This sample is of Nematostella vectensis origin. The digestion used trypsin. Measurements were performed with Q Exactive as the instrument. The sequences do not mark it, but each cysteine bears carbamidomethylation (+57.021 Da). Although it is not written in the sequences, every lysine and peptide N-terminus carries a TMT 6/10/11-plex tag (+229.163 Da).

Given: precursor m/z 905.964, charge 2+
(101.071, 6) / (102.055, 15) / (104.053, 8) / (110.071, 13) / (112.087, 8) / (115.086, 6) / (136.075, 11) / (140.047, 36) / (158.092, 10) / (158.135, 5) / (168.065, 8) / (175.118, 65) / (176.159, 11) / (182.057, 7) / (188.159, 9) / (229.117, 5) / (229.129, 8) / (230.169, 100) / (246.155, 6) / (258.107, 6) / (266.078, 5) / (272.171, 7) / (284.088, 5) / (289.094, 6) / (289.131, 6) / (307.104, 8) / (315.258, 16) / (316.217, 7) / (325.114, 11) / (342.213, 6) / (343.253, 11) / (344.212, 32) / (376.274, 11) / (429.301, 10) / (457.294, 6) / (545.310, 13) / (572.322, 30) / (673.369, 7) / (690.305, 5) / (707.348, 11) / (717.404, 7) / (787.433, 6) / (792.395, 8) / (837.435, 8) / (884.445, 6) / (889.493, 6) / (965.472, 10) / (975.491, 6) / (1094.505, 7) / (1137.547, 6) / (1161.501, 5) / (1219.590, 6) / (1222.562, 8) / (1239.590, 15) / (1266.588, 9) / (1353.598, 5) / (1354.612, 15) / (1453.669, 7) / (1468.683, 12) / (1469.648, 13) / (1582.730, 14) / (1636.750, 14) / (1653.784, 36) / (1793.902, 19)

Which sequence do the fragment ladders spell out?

At charge 2+, a precursor m/z of 905.964 gives a neutral mass of 1809.913 Da.

y series, reading in from the C-terminus, initial value water plus a proton (19.018):
y1 175.118: +156.100 = R
y2 246.155: +71.037 = A
y? 717.404: +471.249 = an unassigned stretch
y? 975.491: +258.087 = possibly E + E
y? 1239.590: +264.099 = perhaps T + Y (order unknown)
y? 1354.612: +115.022 = D
How far from the last y ion to MH+? 456.31 = perhaps A + R, or L/I + N, or Q + V, after taking off the terminal +229.16 (order unknown)

From a start of one proton (1.007), the b ions read from the N-terminal end:
b1 344.212: +343.205 = N with the terminal +229.16
b2 457.294: +113.082 = L/I
b3 572.322: +115.028 = D
b4 673.369: +101.047 = T
b6 965.472: +292.103 = perhaps E + Y (order unknown)
b7 1094.505: +129.033 = E
b8 1222.562: +128.057 = Q
b9 1353.598: +131.036 = M

Between the cleavages of b 673.369 and y 975.491, by the precursor mass: 163.07 = Y
Between the cleavages of b 965.472 and y 975.491, by the precursor mass: 129.03 = E
Between the cleavages of b 1353.598 and y 246.155, by the precursor mass: 212.18 = an unassigned stretch

That gives NLDTYEEQM[212.18]AR; these steps do not settle the rest. Any L could be I.

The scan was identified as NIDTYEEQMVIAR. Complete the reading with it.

- VI: calculated 212.152, observed 212.18
The peptide's calculated mass is 1809.913 Da.

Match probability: 99%
Fragment assignments: Imm-Q at 101.07, Imm-E at 102.06, Imm-M at 104.05, Imm-R-17 at 112.09, Imm-Y at 136.08, y1-17 at 158.09, y1 at 175.12, y2-17 at 229.13, whole tag at 230.17, y2 at 246.16, a1 at 316.22, y3-17 at 342.21, b1 at 344.21, a2 at 429.30, b2 at 457.29, b3 at 572.32, b4 at 673.37, y6 at 717.40, b6 at 965.47, y8 at 975.49, b7 at 1094.51, b8 at 1222.56, y10 at 1239.59, b9 at 1353.60, y11 at 1354.61